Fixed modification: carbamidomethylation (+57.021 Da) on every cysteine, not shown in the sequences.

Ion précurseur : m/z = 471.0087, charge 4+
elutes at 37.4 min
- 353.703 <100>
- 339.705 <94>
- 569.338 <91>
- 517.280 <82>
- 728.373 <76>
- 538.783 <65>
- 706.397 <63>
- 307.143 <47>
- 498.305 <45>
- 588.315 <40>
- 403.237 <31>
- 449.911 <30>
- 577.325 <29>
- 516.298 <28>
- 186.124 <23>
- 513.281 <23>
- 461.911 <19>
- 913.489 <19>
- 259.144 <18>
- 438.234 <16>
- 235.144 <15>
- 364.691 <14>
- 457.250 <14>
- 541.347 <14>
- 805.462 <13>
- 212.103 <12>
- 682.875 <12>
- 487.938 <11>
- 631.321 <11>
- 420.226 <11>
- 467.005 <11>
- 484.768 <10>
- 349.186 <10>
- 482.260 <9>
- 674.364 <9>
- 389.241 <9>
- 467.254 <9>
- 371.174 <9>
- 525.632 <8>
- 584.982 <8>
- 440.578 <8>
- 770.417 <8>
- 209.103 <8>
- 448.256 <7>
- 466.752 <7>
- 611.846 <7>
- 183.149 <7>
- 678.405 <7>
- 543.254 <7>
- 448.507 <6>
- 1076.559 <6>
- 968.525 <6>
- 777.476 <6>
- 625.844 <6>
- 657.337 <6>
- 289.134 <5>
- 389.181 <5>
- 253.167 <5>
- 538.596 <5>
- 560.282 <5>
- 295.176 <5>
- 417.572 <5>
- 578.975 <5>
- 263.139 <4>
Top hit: LRVEAHVYGKPNPICK (99%)
PTMs: only the fixed ones
Intensity explained: 81%
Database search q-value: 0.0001
From protein: Titin (Ttn, A2ASS6)
Location: 20705-20720
Taxon: Mus musculus
Marked peaks:
- 186.124: GK internal
- 209.103: AH internal
- 212.103: PN internal
- 235.144: VY-28 internal
- 253.167: b2-17
- 259.144: y4(2+)
- 263.139: VY internal
- 289.134: y2-18
- 307.143: y2
- 349.186: YGK internal
- 353.703: b6(2+)
- 364.691: y6(2+)
- 371.174: PIC internal
- 403.237: b7(2+)
- 417.572: b11(3+)
- 420.226: y3
- 438.234: y11(3+)
- 448.256: VYGK internal
- 457.250: y8(2+)
- 461.911: y12(3+)
- 466.752: precursor-17(4+)
- 467.005: precursor-17(4+) 13C
- 467.254: precursor-17(4+) 13C2
- 484.768: b8(2+)
- 487.938: b13(3+)
- 498.305: b4
- 513.281: b9(2+)
- 517.280: y4
- 525.632: b14(3+)
- 538.783: y9(2+)
- 541.347: a5
- 569.338: b5
- 577.325: b10(2+)
- 578.975: b15(3+)
- 588.315: y10(2+)
- 625.844: b11(2+)
- 631.321: y5
- 674.364: b12-17(2+)
- 678.405: a6
- 682.875: b12(2+)
- 706.397: b6
- 728.373: y6
- 777.476: a7
- 805.462: b7
- 913.489: y8
- 968.525: b8
- 1076.559: y9

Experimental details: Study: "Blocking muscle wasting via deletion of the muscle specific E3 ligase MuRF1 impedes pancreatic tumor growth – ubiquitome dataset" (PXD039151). Sample origin: Mus musculus. Sample details: material: tibialis anterior muscle (pooled); extract: diGly (K-ε-GG) ubiquitin remnant peptide enrichment. The peptides result from digestion with trypsin. Fragmentation: HCD; instrument: Orbitrap Fusion Lumos.